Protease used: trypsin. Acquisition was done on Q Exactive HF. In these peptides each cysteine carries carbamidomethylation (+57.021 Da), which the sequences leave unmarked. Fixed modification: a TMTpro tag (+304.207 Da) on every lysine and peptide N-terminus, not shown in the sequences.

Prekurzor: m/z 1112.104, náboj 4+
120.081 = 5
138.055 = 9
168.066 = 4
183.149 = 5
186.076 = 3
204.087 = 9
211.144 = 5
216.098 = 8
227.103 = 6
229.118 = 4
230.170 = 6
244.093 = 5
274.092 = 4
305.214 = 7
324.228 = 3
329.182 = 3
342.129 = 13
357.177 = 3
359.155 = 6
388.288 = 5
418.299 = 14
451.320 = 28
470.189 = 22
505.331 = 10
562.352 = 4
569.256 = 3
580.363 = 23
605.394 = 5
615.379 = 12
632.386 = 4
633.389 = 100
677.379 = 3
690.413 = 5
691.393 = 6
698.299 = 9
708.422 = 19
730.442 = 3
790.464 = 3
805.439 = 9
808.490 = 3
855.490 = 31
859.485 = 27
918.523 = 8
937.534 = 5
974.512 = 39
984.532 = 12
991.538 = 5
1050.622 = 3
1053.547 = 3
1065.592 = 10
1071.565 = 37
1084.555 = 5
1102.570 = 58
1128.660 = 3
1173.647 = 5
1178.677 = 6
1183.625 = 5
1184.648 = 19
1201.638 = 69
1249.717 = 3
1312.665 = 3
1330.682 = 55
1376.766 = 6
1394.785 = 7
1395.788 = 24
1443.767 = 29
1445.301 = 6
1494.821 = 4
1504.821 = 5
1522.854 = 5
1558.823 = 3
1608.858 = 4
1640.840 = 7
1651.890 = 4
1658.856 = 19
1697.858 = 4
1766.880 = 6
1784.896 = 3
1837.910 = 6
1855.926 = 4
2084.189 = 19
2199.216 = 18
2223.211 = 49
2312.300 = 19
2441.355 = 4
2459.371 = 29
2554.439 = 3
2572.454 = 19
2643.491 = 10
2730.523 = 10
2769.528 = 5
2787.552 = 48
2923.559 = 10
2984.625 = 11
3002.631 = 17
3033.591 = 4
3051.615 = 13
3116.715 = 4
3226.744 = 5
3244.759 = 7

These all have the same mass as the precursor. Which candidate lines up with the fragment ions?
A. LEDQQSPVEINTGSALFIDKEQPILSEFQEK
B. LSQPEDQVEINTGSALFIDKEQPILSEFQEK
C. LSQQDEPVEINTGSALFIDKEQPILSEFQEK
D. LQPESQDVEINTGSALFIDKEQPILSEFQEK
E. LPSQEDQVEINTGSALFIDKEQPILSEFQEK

Option B. b and y ion matches: 28 for A, 33 for B, 30 for C, 29 for D and 31 for E.

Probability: 0.99
Fragment annotation:
120.081,Imm-F
183.149,int(PI-CO)
211.144,int(PI)
216.098,int(SQ)
227.103,int(PE)
229.118,int(VE)
244.093,int(DQ)
305.214,intact tag
324.228,int(PIL)
329.182,int(INT)
342.129,int(PED)
357.177,int(QVE)
418.299,b1
451.320,y1
470.189,int(QPED)
505.331,b2
562.352,y2-H2O
569.256,int(PEDQV)
580.363,y2
605.394,a3
615.379,b3-H2O
633.389,b3
677.379,int(DKE)
690.413,y3-H2O
691.393,y3-NH3
698.299,int(PEDQVE)
708.422,y3
730.442,b4
790.464,int(IDKE)
805.439,int(DKEQ)
808.490,int(FIDK)
855.490,y4
859.485,b5
974.512,b6
984.532,y5
1053.547,y6-H2O
1071.565,y6
1084.555,b7-H2O
1102.570,b7
1173.647,a8
1183.625,b8-H2O
1184.648,y7
1201.638,b8
1312.665,b9-H2O
1330.682,b9
1376.766,y9-H2O
1394.785,y9
1443.767,b10
1504.821,y10-H2O
1522.854,y10
1640.840,b12-H2O
1651.890,y11
1658.856,b12
1697.858,b13-H2O
1784.896,b14-H2O
1855.926,b15-H2O
2084.189,y12
2199.216,y13
2223.211,precursor++
2312.300,y14
2441.355,y15-H2O
2459.371,y15
2554.439,y16-H2O
2572.454,y16
2643.491,y17
2730.523,y18
2769.528,y19-H2O
2787.552,y19
2923.559,b21
2984.625,y21-H2O
3002.631,y21
3033.591,b22-H2O
3051.615,b22
3226.744,y23-H2O
3244.759,y23